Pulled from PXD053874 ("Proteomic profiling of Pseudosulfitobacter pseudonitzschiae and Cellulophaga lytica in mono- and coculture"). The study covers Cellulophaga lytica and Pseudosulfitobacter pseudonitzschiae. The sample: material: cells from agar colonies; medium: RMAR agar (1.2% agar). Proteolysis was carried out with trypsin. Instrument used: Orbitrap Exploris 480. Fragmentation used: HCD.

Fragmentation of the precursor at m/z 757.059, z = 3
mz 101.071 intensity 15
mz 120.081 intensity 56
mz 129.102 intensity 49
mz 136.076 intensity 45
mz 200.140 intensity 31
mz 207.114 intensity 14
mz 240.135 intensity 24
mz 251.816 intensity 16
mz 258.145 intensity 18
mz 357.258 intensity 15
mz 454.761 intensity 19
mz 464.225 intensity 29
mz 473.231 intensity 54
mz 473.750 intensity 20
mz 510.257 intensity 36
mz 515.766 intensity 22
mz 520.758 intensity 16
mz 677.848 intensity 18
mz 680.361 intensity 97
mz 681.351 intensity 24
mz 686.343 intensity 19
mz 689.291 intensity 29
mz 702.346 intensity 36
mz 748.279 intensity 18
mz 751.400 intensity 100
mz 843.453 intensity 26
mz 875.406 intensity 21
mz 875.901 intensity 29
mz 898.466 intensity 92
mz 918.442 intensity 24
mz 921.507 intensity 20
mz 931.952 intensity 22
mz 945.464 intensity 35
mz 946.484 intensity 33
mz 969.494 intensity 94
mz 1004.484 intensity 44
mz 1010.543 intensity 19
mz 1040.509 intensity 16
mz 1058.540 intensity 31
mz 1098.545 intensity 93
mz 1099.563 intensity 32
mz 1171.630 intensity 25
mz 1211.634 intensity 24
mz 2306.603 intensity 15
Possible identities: {"QKPQSFNDLLEAFAGLSFEK": "highly likely"}
Formula: C104H157N25O32 | Bond coverage: 8 of 19 | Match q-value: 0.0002 | Organism: Cellulophaga lytica | Observed mass: 2268.155 Da
Explained peaks:
mz 101.071 intensity 15 = a1
mz 120.081 intensity 56 = imm(F)
mz 129.102 intensity 49 = y1-H2O
mz 136.076 intensity 45 = ?
mz 200.140 intensity 31 = ?
mz 207.114 intensity 14 = ?
mz 240.135 intensity 24 = b2-NH3
mz 251.816 intensity 16 = ?
mz 258.145 intensity 18 = y2-H2O
mz 357.258 intensity 15 = ?
mz 454.761 intensity 19 = ?
mz 464.225 intensity 29 = b8-H2O^2
mz 473.231 intensity 54 = b8^2
mz 473.750 intensity 20 = ?
mz 510.257 intensity 36 = y4
mz 515.766 intensity 22 = ?
mz 520.758 intensity 16 = b9-H2O^2
mz 677.848 intensity 18 = b12-NH3^2
mz 680.361 intensity 97 = y6
mz 681.351 intensity 24 = ?
mz 686.343 intensity 19 = b12^2
mz 689.291 intensity 29 = int(PQSFND)
mz 702.346 intensity 36 = ?
mz 748.279 intensity 18 = ?
mz 751.400 intensity 100 = y7
mz 843.453 intensity 26 = ?
mz 875.406 intensity 21 = ?
mz 875.901 intensity 29 = ?
mz 898.466 intensity 92 = y8
mz 918.442 intensity 24 = ?
mz 921.507 intensity 20 = ?
mz 931.952 intensity 22 = ?
mz 945.464 intensity 35 = ?
mz 946.484 intensity 33 = ?
mz 969.494 intensity 94 = y9
mz 1004.484 intensity 44 = ?
mz 1010.543 intensity 19 = ?
mz 1040.509 intensity 16 = b9-H2O
mz 1058.540 intensity 31 = b9
mz 1098.545 intensity 93 = y10
mz 1099.563 intensity 32 = ?
mz 1171.630 intensity 25 = b10
mz 1211.634 intensity 24 = y11
mz 2306.603 intensity 15 = ?